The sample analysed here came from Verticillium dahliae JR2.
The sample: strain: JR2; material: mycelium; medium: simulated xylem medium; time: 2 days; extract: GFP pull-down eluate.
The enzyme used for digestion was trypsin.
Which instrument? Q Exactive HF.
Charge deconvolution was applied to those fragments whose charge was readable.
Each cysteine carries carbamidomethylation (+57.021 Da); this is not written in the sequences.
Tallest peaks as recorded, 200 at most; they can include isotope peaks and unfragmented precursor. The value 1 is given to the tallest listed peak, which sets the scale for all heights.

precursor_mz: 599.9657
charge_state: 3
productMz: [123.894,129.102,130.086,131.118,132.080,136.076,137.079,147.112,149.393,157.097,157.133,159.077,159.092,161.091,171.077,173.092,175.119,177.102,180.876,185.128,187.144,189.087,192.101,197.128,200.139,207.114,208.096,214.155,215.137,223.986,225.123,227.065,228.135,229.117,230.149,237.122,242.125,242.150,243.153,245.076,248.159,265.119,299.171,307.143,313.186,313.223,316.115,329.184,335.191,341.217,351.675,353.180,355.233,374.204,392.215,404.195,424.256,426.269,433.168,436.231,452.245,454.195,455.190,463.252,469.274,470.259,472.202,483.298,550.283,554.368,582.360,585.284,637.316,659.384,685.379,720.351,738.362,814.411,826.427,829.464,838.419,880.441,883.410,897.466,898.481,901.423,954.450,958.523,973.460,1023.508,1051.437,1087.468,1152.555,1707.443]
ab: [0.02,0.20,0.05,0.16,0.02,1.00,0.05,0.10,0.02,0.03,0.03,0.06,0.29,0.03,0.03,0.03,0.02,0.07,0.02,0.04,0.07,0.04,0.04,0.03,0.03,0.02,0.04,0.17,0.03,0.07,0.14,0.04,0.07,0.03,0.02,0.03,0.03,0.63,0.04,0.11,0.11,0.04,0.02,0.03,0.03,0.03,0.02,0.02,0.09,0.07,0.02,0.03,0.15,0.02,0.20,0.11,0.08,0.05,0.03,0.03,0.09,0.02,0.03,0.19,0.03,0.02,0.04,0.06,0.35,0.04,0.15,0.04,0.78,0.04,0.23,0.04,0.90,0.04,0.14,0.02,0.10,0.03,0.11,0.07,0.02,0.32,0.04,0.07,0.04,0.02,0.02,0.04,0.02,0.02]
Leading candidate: LQLAGVEDAYTSSAGSTK (99%)
Mods: none
Bond coverage: 15 of 17
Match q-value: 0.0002
Protein: Small ribosomal subunit protein uS5 (BJF96_g712, A0A2J8FMG1)
Location: 196-213
Species: Verticillium dahliae
Observed mass: 1796.875 Da
Specificity: one end was not made by the enzyme
Order not shown by the fragments: L1-Q2, E7-D8
Fragment matches:
136.076 → immonium Y
738.362 → y8
637.316 → y7
242.150 → b2
550.283 → y6
901.423 → y9
159.092 → y3-18^2+
129.102 → y1-18
392.215 → y4
463.252 → y5
214.155 → a2
582.360 → b6
355.233 → b3
225.123 → b2-17
826.427 → b8
245.076 → internal ED
248.159 → y2
883.410 → y9-18
147.112 → y1
335.191 → y3
341.217 → internal LAGV
897.466 → b9
228.135 → internal AGV
483.298 → b5
159.077 → internal SA
137.079 → immonium Y 13C
130.086 → y1-17
426.269 → b4
189.087 → internal TS
243.153 → b2 13C
720.351 → y8-18
227.065 → internal ED-18
265.119 → internal YT
954.450 → y10-18
554.368 → a6
185.128 → internal LA
313.186 → internal QLA
237.122 → internal YT-28
157.133 → internal LA-28
229.117 → internal VE
157.097 → internal GV
880.441 → b9-17
171.077 → internal TS-18
161.091 → internal TS-28
374.204 → y4-18
316.115 → internal EDA
230.149 → y2-18